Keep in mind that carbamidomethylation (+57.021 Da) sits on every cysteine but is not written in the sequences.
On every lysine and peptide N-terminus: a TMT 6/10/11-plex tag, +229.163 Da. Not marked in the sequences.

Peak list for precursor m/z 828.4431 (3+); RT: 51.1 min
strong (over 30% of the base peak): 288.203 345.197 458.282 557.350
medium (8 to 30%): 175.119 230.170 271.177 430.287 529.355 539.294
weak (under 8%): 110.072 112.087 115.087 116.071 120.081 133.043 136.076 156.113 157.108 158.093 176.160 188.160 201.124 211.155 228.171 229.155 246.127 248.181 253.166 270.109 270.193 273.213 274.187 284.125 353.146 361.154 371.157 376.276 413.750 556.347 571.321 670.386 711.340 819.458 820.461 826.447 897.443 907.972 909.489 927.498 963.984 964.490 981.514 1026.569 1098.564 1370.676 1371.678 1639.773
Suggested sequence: DLVPGDTVCLSVGDRVPADLR 99%
Elemental formula: C103[13C]4H180N29[15N]O35S | Monoisotopic mass: 2482.3053 Da | Bonds covered: 11 of 20 | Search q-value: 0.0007
Peak labels:
y_1 175.119
y_2 288.203
y_5 571.321
y_6 670.386
y_7 2+ 413.750
y_18 2+ 963.984
b_1 345.197
b_2 458.282
b_3 557.350
b_6 826.447
b_7 927.498
b_8 1026.569
b_19 2+ 1098.564
y_1-H2O 157.108
y_1-NH3 158.093
y_2-H2O 270.193
y_2-NH3 271.177
y_9-NH3 981.514
b_7-H2O 909.489
a_2 430.287
a_3 529.355
TV internal 201.124
PGD internal 270.109
PAD internal 284.125
TVC internal 361.154
PGDT internal 371.157
immonium R-NH3 112.087
immonium C(cam) 133.043
cleaved tag 230.170

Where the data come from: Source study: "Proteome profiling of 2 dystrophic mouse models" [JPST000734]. This one is from Mus musculus. Recorded for this sample: strain: C57BL/6 background; material: tibialis anterior muscle; health: mixed: healthy and Duchenne muscular dystrophy models; multiplexed genotypes: wild type, mdx, mdx52 (3 mice each); fraction: IEF fraction 17. Peptides were generated by digestion with trypsin. The instrument was Q Exactive, and the fragmentation method was HCD.